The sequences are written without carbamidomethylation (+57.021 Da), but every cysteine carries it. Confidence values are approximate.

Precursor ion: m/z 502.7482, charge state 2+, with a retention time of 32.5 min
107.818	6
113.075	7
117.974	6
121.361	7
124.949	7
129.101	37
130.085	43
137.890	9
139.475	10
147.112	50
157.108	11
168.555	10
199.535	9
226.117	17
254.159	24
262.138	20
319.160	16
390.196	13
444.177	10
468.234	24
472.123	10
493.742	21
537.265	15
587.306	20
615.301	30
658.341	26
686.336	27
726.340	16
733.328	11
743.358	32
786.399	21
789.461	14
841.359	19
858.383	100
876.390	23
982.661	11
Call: (fo)-RPWFAGDK (low, 60%)
Observed mass: 1003.482 Da
Fragment matches: y1-H2O (129.101), y1-NH3 (130.085), y1 (147.112), a1 (157.108), a2 (254.159), y2 (262.138), y3 (319.160), y4 (390.196), b3 (468.234), precursor-H2O^2 (493.742), y5 (537.265), a4 (587.306), b4 (615.301), a5 (658.341), b5 (686.336), b6 (743.358), b7-NH3 (841.359), b7 (858.383)

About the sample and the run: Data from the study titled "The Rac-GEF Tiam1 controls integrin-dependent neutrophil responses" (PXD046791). Taxonomy: Mus musculus. The sample: material: neutrophils; treatment: fMLP; bait GST-Rac1-G15A; extract: GST-Rac1-G15A pull-down, high-pH reversed-phase fractions. The enzyme used for digestion was trypsin. Fragment spectra were generated by HCD and measured on Orbitrap Fusion Lumos.